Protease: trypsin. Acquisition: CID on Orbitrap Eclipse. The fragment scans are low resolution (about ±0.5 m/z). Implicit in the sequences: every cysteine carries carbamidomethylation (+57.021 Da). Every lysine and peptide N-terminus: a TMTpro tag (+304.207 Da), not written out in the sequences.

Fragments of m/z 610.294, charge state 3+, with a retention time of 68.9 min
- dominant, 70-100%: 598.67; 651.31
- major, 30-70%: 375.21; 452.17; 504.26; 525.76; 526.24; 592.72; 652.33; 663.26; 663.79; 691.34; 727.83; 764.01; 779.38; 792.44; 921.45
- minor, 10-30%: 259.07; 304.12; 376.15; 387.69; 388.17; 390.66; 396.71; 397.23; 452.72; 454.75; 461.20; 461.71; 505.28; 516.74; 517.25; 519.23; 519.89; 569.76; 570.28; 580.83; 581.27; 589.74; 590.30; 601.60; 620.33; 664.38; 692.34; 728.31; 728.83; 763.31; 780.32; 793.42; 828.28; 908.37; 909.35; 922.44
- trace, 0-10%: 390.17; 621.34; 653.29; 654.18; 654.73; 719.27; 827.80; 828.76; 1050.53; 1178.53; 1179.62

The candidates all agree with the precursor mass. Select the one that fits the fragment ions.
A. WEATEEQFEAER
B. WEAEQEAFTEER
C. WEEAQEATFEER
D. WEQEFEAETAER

Option A, WEATEEQFEAER. A count of matched b and y ions gives 16 for A, 5 for B, 3 for C and 3 for D.

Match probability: 0.99
Interpreted peaks:
304.12 y2+
375.21 y3+
376.15 y3+ isotope
390.66 y6++
454.75 y7++
504.26 y4+
505.28 y4+ isotope
516.74 b6-H2O++
519.23 y8++
525.76 b6++
569.76 y9++
580.83 b7-H2O++
589.74 b7++
620.33 b2+
621.34 b2+ isotope
651.31 y5+
652.33 y5+ isotope
663.79 b8++
691.34 b3+
692.34 b3+ isotope
727.83 b9++
763.31 b10++
779.38 y6+
792.44 b4+
793.42 b4+ isotope
827.80 b11++
908.37 y7+
921.45 b5+
922.44 b5+ isotope
1050.53 b6+
1178.53 b7+
1179.62 b7+ isotope